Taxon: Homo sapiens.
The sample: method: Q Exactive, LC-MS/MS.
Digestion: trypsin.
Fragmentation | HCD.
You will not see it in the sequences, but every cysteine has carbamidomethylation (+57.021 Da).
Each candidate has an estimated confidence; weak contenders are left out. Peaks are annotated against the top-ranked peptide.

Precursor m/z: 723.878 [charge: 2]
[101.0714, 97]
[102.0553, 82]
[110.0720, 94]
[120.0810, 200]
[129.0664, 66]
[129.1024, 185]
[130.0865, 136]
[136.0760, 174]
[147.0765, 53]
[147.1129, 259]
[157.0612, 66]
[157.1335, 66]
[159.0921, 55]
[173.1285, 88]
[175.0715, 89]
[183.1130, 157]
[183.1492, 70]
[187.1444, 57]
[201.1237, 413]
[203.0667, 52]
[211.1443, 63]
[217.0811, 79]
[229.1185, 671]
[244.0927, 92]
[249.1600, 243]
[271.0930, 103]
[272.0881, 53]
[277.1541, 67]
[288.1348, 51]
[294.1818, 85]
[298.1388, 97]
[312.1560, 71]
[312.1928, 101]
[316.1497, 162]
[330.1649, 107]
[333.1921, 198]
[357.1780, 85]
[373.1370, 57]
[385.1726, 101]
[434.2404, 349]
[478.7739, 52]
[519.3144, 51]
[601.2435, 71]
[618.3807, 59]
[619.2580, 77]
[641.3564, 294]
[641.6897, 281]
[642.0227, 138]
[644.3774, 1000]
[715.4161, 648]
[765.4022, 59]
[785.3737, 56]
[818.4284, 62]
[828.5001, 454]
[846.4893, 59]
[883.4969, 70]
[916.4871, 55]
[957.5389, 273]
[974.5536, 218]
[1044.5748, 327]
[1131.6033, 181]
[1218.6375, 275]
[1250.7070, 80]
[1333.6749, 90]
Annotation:
147.1129  y1 +K
333.1921  y2 +W
434.2404  y3 +T
644.3774  y5 +PI
715.4161  y6 +A
828.5001  y7 +L
957.5389  y8 +E
1044.5748  y9 +S
1131.6033  y10 +S
1218.6375  y11 +S
1333.6749  y12 +N(+0.98)
229.1185  b2 +LN(+0.98)
316.1497  b3 +S
619.2580  b6 +SSE
129.1024  y1-H2O
130.0865  y1-NH3
298.1388  b3-H2O
385.1726  b4-H2O
601.2435  b6-H2O
785.3737  b8-H2O
201.1237  a2
147.0765  internal SS-CO
157.0612  internal SS-H2O
175.0715  internal SS
183.1492  internal PI-CO
203.0667  internal N(+0.98)S
211.1443  internal PI
217.0811  internal SE
288.1348  internal TW
294.1818  internal PIT-H2O
312.1560  internal SEL-H2O
312.1928  internal PIT
330.1649  internal SEL
102.0553  imm. E
159.0921  imm. W
Putative peptide: LN(+0.98)SSSELAPITWK
Reliability: 99%
PTMs: deamidation on N2 | Chemical formula: C65H103N15O22 | Theoretical neutral mass: 1445.7402 Da | Bond coverage: 11 of 12 | From protein: Glycine dehydrogenase (decarboxylating), mitochondrial (GLDC, P23378) | Protein's organism: Homo sapiens | Precursor neutral mass: 1445.741 Da | Order not shown by the fragments: P9-I10